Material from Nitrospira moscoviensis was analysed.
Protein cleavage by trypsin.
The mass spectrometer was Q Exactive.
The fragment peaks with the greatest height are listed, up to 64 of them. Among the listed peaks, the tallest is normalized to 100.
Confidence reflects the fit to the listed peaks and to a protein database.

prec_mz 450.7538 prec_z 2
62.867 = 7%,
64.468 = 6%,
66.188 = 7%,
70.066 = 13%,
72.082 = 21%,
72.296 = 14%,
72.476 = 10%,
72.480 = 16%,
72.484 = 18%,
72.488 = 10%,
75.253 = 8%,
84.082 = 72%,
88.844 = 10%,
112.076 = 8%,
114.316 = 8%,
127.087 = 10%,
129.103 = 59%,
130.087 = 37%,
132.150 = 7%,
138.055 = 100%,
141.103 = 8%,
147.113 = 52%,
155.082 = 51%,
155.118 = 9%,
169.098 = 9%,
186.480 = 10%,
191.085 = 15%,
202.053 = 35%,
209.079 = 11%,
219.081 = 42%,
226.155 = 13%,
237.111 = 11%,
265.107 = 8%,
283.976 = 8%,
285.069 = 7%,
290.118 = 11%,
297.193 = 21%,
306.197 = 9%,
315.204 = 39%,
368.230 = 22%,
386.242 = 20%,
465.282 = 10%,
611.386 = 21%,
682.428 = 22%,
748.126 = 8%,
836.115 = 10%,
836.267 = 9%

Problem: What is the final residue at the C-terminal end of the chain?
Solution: K, lysine.

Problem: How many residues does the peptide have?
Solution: The peptide is 9 residues long.

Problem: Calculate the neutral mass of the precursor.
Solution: 899.493 Da = 2 × (m/z − 1.00728).

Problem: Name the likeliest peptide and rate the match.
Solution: AM[Oxidation]APKAPAK [99%]

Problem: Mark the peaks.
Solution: 84.082: imm K-NH3, 129.103: y1-H2O, 147.113: y1, 155.082: b2-CH4SO, 219.081: b2, 315.204: y3, 130.087: y1-NH3, 682.428: y7, 368.230: y4-H2O, 297.193: y3-H2O, 611.386: y6, 386.242: y4, 191.085: a2, 70.066: imm P, 290.118: b3, 465.282: int(PKAPA), 306.197: y6²⁺

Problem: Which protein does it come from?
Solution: Putative Murein lipoprotein (Modular protein) (NITMOv2_2049, A0A0K2GBY7), residues 103 to 111.

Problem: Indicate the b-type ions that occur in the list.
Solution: b2 and b3.